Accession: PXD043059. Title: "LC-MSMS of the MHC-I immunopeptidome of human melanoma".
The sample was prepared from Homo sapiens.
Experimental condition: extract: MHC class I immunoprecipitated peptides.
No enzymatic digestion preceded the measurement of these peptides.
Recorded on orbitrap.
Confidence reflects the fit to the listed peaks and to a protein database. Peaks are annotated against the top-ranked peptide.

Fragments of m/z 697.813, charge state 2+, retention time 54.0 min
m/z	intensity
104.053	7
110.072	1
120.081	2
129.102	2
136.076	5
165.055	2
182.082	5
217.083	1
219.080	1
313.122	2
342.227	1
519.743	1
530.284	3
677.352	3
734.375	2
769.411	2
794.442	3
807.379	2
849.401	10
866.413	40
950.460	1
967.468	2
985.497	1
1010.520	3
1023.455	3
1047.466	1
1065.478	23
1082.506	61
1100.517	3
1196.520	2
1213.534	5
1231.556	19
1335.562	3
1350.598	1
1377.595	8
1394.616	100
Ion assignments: y1 182.082, y2 313.122, b7 866.413, b8 967.468, b9 1082.506, b10 1213.534, b4-NH3 530.284, b5-NH3 677.352, b6-NH3 734.375, b7-NH3 849.401, b8-NH3 950.460, b9-NH3 1065.478, b10-NH3 1196.520, p 1394.616, DT internal 217.083, imm. M 104.053, imm. F 120.081, imm. Y 136.076
Peptide candidates:
* RARYFGDTDMY: 90%
Elemental formula: C61H87N17O19S | Backbone bonds with an ion: 4 of 10 | Protein: DnaJ homolog subfamily B member 12 (DNAJB12, Q9NXW2) | Residues: 342-352 | Protein's organism: Homo sapiens | Precursor neutral mass: 1393.611 Da